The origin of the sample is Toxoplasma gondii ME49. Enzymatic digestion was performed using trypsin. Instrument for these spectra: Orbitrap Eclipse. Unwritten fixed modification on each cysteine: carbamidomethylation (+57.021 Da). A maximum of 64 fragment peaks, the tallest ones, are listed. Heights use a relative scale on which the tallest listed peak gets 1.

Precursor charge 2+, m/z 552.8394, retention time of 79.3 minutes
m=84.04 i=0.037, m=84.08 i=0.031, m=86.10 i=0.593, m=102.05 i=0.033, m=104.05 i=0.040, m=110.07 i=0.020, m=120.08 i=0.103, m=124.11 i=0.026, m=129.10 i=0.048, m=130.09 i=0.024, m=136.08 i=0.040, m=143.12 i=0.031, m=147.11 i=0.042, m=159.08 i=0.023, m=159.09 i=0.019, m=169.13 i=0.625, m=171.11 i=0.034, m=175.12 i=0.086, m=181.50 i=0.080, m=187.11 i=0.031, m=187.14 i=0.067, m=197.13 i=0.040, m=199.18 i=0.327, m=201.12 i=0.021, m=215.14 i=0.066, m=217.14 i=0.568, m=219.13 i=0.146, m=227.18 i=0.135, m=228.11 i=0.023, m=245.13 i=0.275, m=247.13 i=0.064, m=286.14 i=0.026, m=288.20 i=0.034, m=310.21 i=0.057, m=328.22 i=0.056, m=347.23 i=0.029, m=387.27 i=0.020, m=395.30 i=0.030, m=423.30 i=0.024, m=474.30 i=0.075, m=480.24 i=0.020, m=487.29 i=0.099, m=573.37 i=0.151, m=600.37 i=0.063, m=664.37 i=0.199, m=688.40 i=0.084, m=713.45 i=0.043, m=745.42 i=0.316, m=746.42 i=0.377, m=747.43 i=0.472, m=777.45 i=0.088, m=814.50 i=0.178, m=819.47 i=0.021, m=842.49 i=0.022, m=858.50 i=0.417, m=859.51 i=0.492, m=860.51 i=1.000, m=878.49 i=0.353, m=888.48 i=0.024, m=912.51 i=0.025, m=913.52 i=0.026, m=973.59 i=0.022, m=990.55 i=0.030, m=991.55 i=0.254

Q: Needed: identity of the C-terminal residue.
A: That is lysine (K).

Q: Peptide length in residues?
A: Its length is 10 residues.

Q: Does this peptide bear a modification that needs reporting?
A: Yes, it is modified: oxidation on M7.

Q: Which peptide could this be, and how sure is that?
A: LLTLLGM(ox)SLK (confidence 0.99)

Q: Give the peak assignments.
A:
y1: 147.11
y3: 347.23
y6: 664.37
y7: 777.45
b2: 227.18
b3: 328.22
y1-H2O: 129.10
y1-NH3: 130.09
y6-CH4SO: 600.37
y7-CH4SO: 713.45
y8-CH4SO: 814.50
y9-H2O++: 487.29
b3-H2O: 310.21
b4-H2O: 423.30
a2: 199.18
imm(K-NH3): 84.08
imm(L/I): 86.10
imm(M): 104.05

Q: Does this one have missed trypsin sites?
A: No.

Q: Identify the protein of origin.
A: WD40 repeat-containing protein SMU1 (TGME49_290850, A0A125YRT3), residues 162 to 171.

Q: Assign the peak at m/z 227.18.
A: The ion b2 gives the peak at m/z 227.18; it corresponds to the first 2 residues (LL), charge 1+.